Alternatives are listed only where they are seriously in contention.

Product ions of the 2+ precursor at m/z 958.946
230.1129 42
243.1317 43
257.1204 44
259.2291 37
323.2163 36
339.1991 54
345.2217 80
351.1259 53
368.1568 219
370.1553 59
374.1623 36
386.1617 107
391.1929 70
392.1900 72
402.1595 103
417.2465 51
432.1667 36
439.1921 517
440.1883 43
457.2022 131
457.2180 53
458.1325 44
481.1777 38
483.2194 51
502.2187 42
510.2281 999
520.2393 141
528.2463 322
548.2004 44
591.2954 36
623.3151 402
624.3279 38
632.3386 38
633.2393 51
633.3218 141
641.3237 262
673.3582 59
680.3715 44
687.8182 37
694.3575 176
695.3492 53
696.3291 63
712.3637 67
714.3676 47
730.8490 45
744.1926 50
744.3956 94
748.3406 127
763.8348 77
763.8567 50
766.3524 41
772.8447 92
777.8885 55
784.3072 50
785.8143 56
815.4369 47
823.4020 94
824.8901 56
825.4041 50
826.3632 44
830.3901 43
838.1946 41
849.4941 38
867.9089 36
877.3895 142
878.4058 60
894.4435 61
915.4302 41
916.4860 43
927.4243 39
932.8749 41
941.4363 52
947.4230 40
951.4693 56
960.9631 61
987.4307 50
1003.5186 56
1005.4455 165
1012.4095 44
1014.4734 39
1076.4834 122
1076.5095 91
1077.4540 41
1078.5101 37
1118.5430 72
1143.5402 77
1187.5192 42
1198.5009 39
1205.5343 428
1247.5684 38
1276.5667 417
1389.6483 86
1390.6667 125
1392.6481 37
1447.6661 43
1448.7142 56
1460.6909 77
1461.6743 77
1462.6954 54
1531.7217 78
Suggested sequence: [Carbamidomethyl]-EAQAALAEAQEDLESER [0.65]; else E[Carbamidomethyl]AQAALAEAQEDLESER [0.05]
Precursor neutral mass: 1915.877 Da
Peak assignments for the first candidate: 391.19 is y3+, 520.24 is y4+, 633.32 is y5+, 748.34 is y6+, 877.39 is y7+, 1005.45 is y8+, 1076.48 is y9+, 1205.53 is y10+, 1276.57 is y11+, 1389.65 is y12+, 1460.69 is y13+, 730.85 is y13++, 1531.72 is y14+, 766.35 is y14++, 830.39 is y15++, 386.16 is b3+, 457.20 is b4+, 528.25 is b5+, 641.32 is b6+, 712.36 is b7+, 374.16 is y3-NH3+, 502.22 is y4-H2O+, 987.43 is y8-H2O+, 1187.52 is y10-H2O+, 368.16 is b3-H2O+, 439.19 is b4-H2O+, 510.23 is b5-H2O+, 623.32 is b6-H2O+, 694.36 is b7-H2O+, 695.35 is b7-NH3+, 823.40 is b8-H2O+, 894.44 is b9-H2O+, 230.11 is a2+, 243.13 is int. LE

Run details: Species of origin: Homo sapiens. Peptides were generated by digestion with trypsin.